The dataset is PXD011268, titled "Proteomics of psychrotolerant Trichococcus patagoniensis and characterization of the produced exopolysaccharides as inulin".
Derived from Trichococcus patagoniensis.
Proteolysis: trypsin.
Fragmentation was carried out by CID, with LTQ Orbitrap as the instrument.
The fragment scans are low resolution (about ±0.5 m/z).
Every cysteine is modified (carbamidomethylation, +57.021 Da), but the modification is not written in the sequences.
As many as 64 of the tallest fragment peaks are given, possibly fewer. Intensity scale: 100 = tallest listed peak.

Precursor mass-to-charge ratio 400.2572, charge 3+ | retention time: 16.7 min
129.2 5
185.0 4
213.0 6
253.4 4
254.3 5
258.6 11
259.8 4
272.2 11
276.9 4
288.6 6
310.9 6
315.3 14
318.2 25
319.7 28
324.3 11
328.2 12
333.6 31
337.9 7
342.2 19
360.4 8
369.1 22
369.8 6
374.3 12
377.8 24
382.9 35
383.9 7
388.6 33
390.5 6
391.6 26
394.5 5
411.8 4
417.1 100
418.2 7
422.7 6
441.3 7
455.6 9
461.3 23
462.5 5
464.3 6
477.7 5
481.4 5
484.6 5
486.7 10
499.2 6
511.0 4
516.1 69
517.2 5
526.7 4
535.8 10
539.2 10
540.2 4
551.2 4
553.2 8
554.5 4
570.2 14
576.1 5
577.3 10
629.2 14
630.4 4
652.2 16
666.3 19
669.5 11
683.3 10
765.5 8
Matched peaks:
  318.2 y(3)
  417.1 y(4)
  516.1 y(5)
  258.6 y(5)(2+)
  629.2 y(6)
  315.3 y(6)(2+)
  535.8 y(10)(2+)
  570.2 b(5)
  683.3 b(6)
  391.6 b(7)(2+)
  382.9 b(7)-18(2+)
  333.6 b(6)-18(2+) or b(6)-17(2+)
  342.2 b(6)(2+) or a(3)
  418.2 y(4) isotope
  517.2 y(5) isotope
  630.4 y(6) isotope
Match: KKLAELVVNGK
Posterior probability: 99%
Not ruled out: nothing close
Modified residues: none; Theoretical neutral mass: 1197.7445 Da; Precursor error: +4.4 ppm; Bond coverage: 5 of 10; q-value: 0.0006; Protein: UPF0251 protein C8U37_10850 (C8U37_10850, A0A2T5IL03); Protein positions: 75-85